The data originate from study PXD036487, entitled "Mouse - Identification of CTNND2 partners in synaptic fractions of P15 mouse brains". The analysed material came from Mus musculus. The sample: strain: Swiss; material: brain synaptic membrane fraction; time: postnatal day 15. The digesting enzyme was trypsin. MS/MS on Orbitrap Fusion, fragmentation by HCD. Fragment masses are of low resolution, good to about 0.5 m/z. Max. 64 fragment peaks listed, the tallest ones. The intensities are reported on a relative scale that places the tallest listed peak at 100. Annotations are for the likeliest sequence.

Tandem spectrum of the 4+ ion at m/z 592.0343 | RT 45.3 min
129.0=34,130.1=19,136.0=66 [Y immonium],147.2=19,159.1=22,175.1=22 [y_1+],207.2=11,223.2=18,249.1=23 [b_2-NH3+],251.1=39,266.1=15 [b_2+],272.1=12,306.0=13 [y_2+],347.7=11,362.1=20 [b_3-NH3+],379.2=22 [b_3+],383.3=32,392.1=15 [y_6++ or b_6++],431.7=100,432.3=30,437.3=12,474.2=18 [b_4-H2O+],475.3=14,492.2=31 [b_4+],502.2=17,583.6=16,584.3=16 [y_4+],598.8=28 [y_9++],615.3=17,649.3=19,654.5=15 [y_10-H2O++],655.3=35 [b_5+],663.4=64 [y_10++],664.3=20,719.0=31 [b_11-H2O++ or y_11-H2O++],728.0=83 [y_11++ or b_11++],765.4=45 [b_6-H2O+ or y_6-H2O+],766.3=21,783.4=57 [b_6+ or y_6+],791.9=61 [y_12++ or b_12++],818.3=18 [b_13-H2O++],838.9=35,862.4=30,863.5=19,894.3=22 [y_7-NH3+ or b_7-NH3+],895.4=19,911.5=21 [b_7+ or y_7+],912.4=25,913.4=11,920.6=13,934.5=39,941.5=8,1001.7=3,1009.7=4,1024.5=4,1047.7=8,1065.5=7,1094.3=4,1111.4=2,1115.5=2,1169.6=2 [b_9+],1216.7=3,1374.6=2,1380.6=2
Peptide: QHLLYQQEEERQAQFMMR 99%
Modified residues: none
Molecular formula: C101H157N31O31S2
Bond coverage: 9 of 17
Organism: Mus musculus
Order taken from the database: Q1-H2, Q6-E8, E10-Q14, F15-M16